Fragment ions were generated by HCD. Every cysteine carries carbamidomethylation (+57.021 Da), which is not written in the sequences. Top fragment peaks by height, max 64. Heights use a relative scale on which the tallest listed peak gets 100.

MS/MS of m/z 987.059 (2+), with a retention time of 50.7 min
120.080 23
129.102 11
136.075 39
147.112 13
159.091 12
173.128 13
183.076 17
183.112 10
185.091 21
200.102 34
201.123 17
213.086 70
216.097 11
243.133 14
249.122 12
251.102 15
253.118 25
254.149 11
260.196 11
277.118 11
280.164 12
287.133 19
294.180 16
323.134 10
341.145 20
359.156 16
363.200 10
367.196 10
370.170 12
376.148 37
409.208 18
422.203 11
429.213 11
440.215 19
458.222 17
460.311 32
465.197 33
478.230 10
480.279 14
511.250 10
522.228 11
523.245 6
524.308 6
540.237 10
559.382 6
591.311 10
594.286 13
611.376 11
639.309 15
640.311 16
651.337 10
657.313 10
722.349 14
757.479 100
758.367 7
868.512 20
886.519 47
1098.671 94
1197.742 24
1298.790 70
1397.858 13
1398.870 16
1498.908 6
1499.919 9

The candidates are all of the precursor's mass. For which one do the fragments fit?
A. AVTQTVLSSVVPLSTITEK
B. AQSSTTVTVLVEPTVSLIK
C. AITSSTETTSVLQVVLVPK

It is B, AQSSTTVTVLVEPTVSLIK. Matched b and y fragment ions: 1 for A, 13 for B and 1 for C.

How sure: almost certain, 99%
Assigned peaks: 129.10 = y1-18 | 147.11 = y1 | 173.13 = internal TV-28 | 183.08 = b2-17 | 183.11 = internal TV-18 | 200.10 = b2 | 201.12 = internal TV | 216.10 = internal QS | 260.20 = y2 | 287.13 = b3 | 460.31 = y4 | 559.38 = y5 | 611.38 = internal PTVSLI | 657.31 = b7-18 | 757.48 = y7 | 758.37 = b8-18 | 868.51 = y8-18 | 886.52 = y8 | 1098.67 = y10 | 1197.74 = y11 | 1298.79 = y12 | 1397.86 = y13 | 1398.87 = y13 isotope | 1498.91 = y14 | 1499.92 = y14 isotope